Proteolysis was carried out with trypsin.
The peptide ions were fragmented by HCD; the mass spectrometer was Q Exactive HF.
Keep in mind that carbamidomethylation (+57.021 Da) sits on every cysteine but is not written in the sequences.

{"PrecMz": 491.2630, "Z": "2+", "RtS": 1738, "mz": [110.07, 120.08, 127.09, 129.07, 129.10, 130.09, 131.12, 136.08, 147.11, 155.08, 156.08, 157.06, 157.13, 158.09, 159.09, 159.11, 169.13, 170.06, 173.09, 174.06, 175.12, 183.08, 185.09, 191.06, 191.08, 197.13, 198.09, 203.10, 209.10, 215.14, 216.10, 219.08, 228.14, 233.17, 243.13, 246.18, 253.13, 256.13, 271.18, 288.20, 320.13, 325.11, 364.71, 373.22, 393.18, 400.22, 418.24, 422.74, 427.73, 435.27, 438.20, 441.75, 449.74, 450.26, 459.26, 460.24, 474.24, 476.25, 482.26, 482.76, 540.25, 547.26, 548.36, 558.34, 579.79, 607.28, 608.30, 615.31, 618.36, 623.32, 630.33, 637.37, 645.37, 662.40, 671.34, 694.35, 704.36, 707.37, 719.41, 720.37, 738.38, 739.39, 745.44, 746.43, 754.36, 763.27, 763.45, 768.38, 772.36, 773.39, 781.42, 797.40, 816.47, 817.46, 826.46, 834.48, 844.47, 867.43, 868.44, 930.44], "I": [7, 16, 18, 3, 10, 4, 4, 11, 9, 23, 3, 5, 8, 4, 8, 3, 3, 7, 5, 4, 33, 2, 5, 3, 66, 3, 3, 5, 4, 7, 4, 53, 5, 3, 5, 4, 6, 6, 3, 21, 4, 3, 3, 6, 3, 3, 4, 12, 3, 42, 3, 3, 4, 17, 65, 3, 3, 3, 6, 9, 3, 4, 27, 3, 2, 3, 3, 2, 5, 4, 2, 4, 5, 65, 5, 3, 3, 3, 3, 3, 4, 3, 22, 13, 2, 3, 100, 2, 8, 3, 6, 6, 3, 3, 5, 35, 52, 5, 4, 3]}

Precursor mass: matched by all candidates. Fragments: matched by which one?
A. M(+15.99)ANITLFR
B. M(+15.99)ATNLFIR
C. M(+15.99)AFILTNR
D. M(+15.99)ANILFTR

(B)

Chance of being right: 99%
Peaks accounted for: 120.08 F immonium; 155.08 b(2)-CH4SO; 158.09 y(1)-NH3; 173.09 internal AT; 175.12 y(1); 191.08 a(2); 198.09 internal TN-H2O; 216.10 internal TN; 219.08 b(2); 228.14 internal NL; 256.13 b(3)-CH4SO; 271.18 y(2)-NH3; 288.20 y(2); 320.13 b(3); 373.22 y(6)-H2O++; 400.22 internal ATNL; 418.24 y(3)-NH3; 435.27 y(3); 459.26 precursor-CH4SO++; 476.25 internal TNLF; 482.26 precursor-H2O++; 547.26 b(5); 548.36 y(4); 630.33 b(6)-CH4SO; 645.37 y(5)-NH3; 662.40 y(5); 745.44 y(6)-H2O; 763.45 y(6); 816.47 y(7)-H2O; 817.46 y(7)-NH3; 834.48 y(7)